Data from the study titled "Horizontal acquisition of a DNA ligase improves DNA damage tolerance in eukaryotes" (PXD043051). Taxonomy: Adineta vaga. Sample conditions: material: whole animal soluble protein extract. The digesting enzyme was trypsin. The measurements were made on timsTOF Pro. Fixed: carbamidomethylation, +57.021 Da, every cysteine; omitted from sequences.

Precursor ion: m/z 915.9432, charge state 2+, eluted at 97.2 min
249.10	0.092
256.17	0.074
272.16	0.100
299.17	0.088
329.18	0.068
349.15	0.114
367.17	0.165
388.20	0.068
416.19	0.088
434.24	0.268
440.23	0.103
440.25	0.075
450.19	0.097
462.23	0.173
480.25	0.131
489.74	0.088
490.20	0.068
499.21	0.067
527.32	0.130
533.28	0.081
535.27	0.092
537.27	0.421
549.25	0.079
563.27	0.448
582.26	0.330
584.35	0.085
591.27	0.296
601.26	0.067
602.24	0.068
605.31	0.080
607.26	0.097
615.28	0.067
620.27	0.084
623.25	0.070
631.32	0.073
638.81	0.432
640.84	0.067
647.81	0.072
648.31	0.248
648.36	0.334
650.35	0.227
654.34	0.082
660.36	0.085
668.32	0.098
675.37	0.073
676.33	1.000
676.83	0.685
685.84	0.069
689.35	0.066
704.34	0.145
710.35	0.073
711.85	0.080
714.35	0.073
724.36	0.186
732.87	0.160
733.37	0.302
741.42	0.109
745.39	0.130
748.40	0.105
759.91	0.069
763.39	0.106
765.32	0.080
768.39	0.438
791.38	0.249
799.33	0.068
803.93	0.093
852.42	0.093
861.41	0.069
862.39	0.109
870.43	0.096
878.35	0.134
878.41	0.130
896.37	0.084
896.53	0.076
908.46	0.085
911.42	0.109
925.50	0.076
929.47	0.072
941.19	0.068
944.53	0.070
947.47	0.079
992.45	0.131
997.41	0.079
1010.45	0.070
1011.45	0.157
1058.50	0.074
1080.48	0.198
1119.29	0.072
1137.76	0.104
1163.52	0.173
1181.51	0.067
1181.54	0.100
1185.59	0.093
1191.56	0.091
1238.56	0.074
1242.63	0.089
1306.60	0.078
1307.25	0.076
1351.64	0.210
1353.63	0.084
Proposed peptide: LAACFLDSMATLGLAGYG, toss-up; or LAACFLDSMATLGIAGYG, toss-up
Mass alone cannot separate the I and L versions.
Observed mass: 1829.872 Da
Assignments (first sequence): 563.27 b5, 537.27 y6, 791.38 b7, 650.35 y7, 1351.64 b13, 1080.48 b10, 1163.52 b11-H2O, 367.17 y4, 480.25 y5, 878.41 b8, 349.15 y4-H2O, 1181.54 b11, 535.27 a5, 416.19 b4, 256.17 b3, 388.20 a4